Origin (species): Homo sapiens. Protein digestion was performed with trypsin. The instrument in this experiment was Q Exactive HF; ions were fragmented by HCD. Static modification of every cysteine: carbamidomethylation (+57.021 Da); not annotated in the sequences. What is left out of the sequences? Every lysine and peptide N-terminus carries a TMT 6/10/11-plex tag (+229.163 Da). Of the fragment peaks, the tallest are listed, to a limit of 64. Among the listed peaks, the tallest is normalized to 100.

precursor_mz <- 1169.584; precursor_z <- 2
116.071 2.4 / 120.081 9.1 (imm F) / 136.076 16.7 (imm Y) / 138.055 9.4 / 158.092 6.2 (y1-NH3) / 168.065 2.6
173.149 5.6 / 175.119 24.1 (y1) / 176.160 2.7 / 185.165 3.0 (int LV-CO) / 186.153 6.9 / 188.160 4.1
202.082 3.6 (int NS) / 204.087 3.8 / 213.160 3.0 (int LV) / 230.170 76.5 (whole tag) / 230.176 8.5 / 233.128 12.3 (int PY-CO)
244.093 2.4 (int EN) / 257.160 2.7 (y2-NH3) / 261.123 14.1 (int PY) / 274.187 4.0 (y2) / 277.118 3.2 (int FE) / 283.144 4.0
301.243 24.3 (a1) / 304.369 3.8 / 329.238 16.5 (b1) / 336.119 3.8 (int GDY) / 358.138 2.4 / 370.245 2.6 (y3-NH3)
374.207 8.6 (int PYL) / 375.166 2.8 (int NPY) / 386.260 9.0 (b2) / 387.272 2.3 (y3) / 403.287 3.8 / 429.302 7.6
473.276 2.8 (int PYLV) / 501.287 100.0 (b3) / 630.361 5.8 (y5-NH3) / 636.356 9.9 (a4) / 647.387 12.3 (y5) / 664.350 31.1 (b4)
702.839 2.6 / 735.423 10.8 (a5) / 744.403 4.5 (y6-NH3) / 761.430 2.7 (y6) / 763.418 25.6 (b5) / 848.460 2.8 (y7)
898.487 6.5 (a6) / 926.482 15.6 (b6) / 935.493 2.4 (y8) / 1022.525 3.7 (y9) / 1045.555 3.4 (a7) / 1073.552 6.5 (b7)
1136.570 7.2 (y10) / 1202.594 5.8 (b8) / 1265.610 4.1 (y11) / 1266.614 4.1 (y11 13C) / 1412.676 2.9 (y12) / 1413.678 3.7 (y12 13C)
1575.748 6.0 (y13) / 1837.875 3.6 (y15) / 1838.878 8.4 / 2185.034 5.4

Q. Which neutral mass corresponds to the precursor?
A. Using (m/z − 1.00728) × 2, the mass is 2337.153 Da.

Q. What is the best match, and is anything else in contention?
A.
1) VGDYVYFENSSSNPYLVR [99%]